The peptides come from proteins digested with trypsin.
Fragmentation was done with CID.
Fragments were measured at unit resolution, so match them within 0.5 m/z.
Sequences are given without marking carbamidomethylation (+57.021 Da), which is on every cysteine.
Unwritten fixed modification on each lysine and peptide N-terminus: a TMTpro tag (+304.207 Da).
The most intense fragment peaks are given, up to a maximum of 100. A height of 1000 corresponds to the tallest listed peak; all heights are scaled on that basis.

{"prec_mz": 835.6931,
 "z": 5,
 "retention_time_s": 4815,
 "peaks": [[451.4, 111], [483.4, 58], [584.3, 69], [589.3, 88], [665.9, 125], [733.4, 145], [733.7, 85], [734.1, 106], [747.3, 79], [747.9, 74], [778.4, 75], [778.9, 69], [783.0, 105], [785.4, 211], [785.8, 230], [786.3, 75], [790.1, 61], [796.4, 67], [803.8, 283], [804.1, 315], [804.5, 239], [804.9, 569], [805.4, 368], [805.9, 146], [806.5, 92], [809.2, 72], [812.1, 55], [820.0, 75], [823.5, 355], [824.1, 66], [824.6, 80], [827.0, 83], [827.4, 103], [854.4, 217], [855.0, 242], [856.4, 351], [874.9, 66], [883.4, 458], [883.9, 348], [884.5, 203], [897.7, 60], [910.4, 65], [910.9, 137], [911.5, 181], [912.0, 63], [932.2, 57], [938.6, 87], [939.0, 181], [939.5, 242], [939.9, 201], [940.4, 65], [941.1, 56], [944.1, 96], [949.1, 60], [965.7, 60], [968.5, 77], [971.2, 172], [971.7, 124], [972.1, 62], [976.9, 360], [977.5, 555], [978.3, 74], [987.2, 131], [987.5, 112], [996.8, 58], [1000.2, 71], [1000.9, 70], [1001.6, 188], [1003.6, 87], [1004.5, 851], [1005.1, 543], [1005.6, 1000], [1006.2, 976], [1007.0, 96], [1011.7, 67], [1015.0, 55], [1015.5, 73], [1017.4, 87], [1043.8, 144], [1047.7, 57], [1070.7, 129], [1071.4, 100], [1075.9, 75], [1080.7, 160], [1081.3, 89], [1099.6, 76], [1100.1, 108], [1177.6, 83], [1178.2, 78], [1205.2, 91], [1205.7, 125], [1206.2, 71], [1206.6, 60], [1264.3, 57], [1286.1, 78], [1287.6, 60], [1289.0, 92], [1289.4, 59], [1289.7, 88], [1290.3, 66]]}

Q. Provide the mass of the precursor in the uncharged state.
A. 4173.429 Da, obtained as 5 × (m/z − 1.00728).

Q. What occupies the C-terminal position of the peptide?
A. It is lysine (K).

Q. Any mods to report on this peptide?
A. No, none.

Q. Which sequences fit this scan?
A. VKETTYYDVLGVKPNATQEELKK, 99%

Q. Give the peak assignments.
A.
* 451.4 = y1 +K
* 883.4 = y2 +K
* 996.8 = y3 +L
* 1100.1 = y11++
* 1177.6 = y13++ +GV
* 823.5 = y14+++ +L
* 856.4 = y15+++ +V
* 1003.6 = y18+++ +YYD
* 965.7 = b3 +VKE
* 665.9 = b6++ +TTY
* 804.9 = b8++ +YD
* 854.4 = b9++ +V
* 910.9 = b10++ +L
* 939.5 = b11++ +G
* 1205.2 = b13++ +VK
* 804.1 = b13+++

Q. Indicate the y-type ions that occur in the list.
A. y1, y2, y3, y11, y13, y14, y15 and y18.

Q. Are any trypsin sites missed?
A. 2, located after K2 and K22.

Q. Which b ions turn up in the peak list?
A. b3, b6, b8, b9, b10, b11 and b13.